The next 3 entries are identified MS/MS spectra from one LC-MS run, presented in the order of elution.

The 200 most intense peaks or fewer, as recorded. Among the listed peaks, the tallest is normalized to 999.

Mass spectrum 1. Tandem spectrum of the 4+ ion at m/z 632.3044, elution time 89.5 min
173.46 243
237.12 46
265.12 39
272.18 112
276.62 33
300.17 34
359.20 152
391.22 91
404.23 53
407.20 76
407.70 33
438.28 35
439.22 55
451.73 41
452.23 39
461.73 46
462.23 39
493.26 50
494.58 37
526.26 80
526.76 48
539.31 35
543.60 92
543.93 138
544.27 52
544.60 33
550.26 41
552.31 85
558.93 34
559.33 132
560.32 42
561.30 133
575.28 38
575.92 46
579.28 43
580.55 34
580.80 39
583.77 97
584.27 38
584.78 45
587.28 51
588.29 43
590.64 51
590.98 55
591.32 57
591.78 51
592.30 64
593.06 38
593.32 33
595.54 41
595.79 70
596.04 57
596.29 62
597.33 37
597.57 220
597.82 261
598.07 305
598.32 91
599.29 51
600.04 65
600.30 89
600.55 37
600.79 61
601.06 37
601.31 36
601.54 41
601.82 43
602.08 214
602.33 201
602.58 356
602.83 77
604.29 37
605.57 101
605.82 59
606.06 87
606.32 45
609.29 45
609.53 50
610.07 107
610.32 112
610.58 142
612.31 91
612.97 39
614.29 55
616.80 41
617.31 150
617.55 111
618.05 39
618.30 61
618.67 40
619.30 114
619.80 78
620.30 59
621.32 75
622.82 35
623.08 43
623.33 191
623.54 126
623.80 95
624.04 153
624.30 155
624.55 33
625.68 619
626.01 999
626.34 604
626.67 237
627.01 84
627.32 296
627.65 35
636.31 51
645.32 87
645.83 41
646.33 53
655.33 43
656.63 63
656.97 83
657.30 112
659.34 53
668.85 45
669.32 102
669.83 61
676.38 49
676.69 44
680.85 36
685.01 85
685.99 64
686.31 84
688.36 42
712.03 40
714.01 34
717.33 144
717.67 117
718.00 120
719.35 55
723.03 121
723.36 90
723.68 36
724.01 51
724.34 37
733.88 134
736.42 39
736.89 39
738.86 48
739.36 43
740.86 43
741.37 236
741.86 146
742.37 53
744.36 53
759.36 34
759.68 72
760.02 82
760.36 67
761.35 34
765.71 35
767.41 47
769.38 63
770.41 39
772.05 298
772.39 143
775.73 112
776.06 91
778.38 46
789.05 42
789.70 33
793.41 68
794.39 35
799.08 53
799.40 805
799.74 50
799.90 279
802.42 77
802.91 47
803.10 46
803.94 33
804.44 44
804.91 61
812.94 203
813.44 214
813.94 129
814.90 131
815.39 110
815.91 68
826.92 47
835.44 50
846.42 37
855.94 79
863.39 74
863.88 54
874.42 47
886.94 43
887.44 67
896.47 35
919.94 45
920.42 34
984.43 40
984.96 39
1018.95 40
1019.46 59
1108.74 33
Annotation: y3 at 359.20 | y5 at 559.33 | b11^2+ at 619.30 | y2 at 272.18 | b17^3+ 2nd isotope at 657.30 | b10^2+ at 583.77 | y11^2+ at 645.32 | b17^3+ isotope at 656.97 | b9^2+ at 526.26 | b11^2+ isotope at 619.80 | b15^2+ at 863.39 | b7 at 793.41 | b17^3+ at 656.63 | b11^2+ 2nd isotope at 620.30 | b18-17^2+ at 1019.46 | b15^2+ isotope at 863.88 | y11-18^2+ at 636.31 | b9^2+ isotope at 526.76 | b8^2+ at 461.73 | b15^3+ at 575.92 | b16^2+ at 919.94 | y6 at 688.36 | b17^2+ at 984.43 | b18-18^2+ at 1018.95 | b8^2+ isotope at 462.23 | y12^2+ at 680.85 | b4 at 438.28
Interpretation: RPLAPEEEEDAGC[Carbamidomethyl]RDLESLSPR
Reliability: good
Alternatives: none in contention
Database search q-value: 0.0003
Source protein: Protein FAM131B (Fam131b, Q3TY60)
Neutral mass: 2525.188 Da
Order not shown by the fragments: R1-A4, P5-E7, G12-D15, S18-L19, P21-R22

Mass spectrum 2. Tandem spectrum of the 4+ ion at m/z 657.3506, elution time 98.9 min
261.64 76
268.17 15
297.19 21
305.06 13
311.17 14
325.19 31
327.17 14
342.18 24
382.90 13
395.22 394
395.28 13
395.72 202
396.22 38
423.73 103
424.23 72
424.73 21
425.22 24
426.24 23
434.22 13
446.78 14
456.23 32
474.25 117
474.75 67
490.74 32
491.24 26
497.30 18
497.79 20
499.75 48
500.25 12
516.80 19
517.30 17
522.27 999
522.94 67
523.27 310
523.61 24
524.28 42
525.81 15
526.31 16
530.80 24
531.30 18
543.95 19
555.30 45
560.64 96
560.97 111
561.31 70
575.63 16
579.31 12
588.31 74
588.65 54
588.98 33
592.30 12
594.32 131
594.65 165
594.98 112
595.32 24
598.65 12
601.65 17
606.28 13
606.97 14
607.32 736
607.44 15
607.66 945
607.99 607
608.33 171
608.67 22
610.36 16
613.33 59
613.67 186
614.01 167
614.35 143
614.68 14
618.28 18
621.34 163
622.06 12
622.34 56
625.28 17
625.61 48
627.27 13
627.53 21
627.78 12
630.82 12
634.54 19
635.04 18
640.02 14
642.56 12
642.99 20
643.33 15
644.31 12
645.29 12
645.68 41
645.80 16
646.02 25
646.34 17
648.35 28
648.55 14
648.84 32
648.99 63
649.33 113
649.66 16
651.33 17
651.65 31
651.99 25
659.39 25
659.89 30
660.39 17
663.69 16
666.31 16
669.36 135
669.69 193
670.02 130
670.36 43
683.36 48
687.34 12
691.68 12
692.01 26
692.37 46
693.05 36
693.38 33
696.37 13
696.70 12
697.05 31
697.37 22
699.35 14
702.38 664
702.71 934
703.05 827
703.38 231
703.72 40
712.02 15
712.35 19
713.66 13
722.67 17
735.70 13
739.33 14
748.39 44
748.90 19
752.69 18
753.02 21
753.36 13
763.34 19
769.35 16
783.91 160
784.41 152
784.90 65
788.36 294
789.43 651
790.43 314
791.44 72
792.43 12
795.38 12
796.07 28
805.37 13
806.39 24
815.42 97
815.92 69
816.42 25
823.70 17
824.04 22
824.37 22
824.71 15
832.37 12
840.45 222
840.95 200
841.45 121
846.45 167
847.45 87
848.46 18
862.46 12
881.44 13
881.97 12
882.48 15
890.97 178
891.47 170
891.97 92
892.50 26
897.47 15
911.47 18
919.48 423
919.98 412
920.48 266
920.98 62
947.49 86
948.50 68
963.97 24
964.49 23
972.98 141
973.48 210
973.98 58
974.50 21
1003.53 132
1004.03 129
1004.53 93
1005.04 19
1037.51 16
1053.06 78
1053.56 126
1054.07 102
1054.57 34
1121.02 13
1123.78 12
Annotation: y4 at 522.27 | b19^3+ isotope at 702.71 | b19^3+ 2nd isotope at 703.05 | b19^3+ at 702.38 | y7 at 789.43 | b16^2+ at 919.48 | b16^2+ isotope at 919.98 | y7^2+ at 395.22 | y7 isotope at 790.43 | y4 isotope at 523.27 | b6 at 788.36 | b16^2+ 2nd isotope at 920.48 | b19^3+ 3rd isotope at 703.38 | b14^2+ at 840.45 | y7^2+ isotope at 395.72 | b14^2+ isotope at 840.95 | b18^3+ isotope at 669.69 | y17^3+ at 613.67 | b15^2+ at 890.97 | b15^2+ isotope at 891.47 | y8 at 846.45 | y17^3+ isotope at 614.01 | b15^3+ isotope at 594.65 | y5 at 621.34 | b13^2+ at 783.91 | b13^2+ isotope at 784.41 | y17^3+ 2nd isotope at 614.35 | b18^3+ at 669.36 | b18^2+ at 1003.53 | b15^3+ at 594.32 | b18^3+ 2nd isotope at 670.02 | b18^2+ isotope at 1004.03 | b19^2+ isotope at 1053.56 | b14^2+ 2nd isotope at 841.45 | y9^2+ at 474.25 | b15^3+ 2nd isotope at 594.98 | b14^3+ isotope at 560.97 | y8^2+ at 423.73 | b19^2+ 2nd isotope at 1054.07 | b14^3+ at 560.64 | b18^2+ 2nd isotope at 1004.53 | b15^2+ 2nd isotope at 891.97 | y8 isotope at 847.45 | y9 at 947.49 | b19^2+ at 1053.06 | y4^2+ at 261.64 | y8^2+ isotope at 424.23 | y7 2nd isotope at 791.44 | b14^3+ 2nd isotope at 561.31 | y9 isotope at 948.50 | b13^3+ at 522.94 | y9^2+ isotope at 474.75 | b13^2+ 2nd isotope at 784.90 | b16^2+ 3rd isotope at 920.98 | b16^3+ at 613.33 | y5 isotope at 622.34 | y6 at 692.37 | b12^2+ at 748.39 | b18^3+ 3rd isotope at 670.36 | y4 2nd isotope at 524.28 | b17^3+ at 645.68 | y7^2+ 2nd isotope at 396.22 | b19^2+ 3rd isotope at 1054.57 | y6 isotope at 693.38 | GPAV internal at 325.19 | y3 at 425.22 | y10^2+ at 530.80 | y8^2+ 2nd isotope at 424.73 | b12^2+ isotope at 748.90 | b18^2+ 3rd isotope at 1005.04 | y10^2+ isotope at 531.30 | PAV internal at 268.17 | b15-18^2+ isotope at 882.48 | y5^2+ at 311.17 | y17^3+ 3rd isotope at 614.68 | TGPA internal at 327.17 | b15-18^2+ at 881.97
Interpretation: KTQWEDPRLQNVAITGPAVPYSR
Reliability: good
Alternatives: none in contention
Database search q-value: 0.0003
Source protein: E3 ubiquitin-protein ligase NEDD4 (Nedd4, P46935)
Neutral mass: 2625.373 Da
Order not shown by the fragments: K1-D6, P7-V12, Y21-R23

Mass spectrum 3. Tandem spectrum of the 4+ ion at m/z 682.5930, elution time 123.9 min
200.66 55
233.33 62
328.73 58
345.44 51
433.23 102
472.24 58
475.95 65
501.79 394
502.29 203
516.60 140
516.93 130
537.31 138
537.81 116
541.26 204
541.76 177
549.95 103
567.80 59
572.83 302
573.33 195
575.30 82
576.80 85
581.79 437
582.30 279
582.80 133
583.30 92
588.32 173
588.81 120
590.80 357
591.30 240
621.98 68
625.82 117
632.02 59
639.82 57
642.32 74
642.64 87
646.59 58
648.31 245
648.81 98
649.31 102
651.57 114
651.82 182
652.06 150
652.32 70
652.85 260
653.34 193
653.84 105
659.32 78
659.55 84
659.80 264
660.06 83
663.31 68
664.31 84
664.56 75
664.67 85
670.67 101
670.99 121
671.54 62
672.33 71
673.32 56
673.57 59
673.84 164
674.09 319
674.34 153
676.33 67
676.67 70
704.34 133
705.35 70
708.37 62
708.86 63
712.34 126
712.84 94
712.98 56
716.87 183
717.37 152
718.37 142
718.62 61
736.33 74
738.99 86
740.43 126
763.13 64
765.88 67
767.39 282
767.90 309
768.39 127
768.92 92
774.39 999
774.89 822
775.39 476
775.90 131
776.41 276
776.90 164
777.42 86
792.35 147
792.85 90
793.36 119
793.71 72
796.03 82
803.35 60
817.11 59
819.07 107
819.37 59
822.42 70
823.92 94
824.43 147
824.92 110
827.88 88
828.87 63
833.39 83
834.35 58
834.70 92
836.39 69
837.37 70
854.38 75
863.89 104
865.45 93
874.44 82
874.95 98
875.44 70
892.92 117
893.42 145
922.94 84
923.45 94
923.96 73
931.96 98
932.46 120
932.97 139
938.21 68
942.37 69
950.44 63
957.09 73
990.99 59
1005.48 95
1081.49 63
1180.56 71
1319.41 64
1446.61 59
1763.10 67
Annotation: y14^2+ at 774.39 | y14^2+ isotope at 774.89 | y14^2+ 2nd isotope at 775.39 | b10-18^2+ at 581.79 | y9^2+ at 501.79 | b10^2+ at 590.80 | y11^2+ at 572.83 | b10-18^2+ isotope at 582.30 | y12^2+ at 652.85 | b11^2+ at 648.31 | b10^2+ isotope at 591.30 | b9^2+ at 541.26 | y9^2+ isotope at 502.29 | y11^2+ isotope at 573.33 | y13^2+ at 716.87 | b9^2+ isotope at 541.76 | y13^2+ isotope at 717.37 | b13^2+ at 792.35 | y14^3+ at 516.60 | y17^2+ 2nd isotope at 932.97 | y10^2+ at 537.31 | b10-18^2+ 2nd isotope at 582.80 | y14^2+ 3rd isotope at 775.90 | y14^3+ isotope at 516.93 | b12^2+ at 712.34 | y17^2+ isotope at 932.46 | y10^2+ isotope at 537.81 | b7^2+ at 433.23 | b11^2+ 2nd isotope at 649.31 | y18^3+ at 670.67 | y16^2+ isotope at 874.95 | b11^2+ isotope at 648.81 | y17^2+ at 931.96 | y18^2+ at 1005.48 | y15^2+ at 823.92 | y17-18^2+ isotope at 923.45 | b12^2+ isotope at 712.84 | b7 at 865.45 | b10-18^2+ 3rd isotope at 583.30 | b13^2+ isotope at 792.85 | b14^2+ at 827.88 | y17-18^2+ at 922.94 | y16^2+ at 874.44 | b15-18^2+ at 854.38 | y17-18^2+ 2nd isotope at 923.96 | b10 at 1180.56 | y14-17^2+ at 765.88 | y13-17^2+ isotope at 708.86 | y13-17^2+ at 708.37 | b14-17^2+ at 819.37
Interpretation: VRPFSMFDTVDQC[Carbamidomethyl]AAPPSFGTLRK
Reliability: good
Alternatives: none in contention
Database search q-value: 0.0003
Neutral mass: 2726.343 Da
Order not shown by the fragments: V1-M6, P16-K24

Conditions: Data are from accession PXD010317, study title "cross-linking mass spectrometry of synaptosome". The analysed material came from Mus musculus. The sample: run type: fraction series; strain: C57BL/6; material: cerebellum; extract: synaptosome fraction; treatment: DSSO cross-linking; fraction: SCX fraction 19. Cleaved with trypsin. Mass spectrometer: LTQ Orbitrap Elite. Fragmentation method: CID.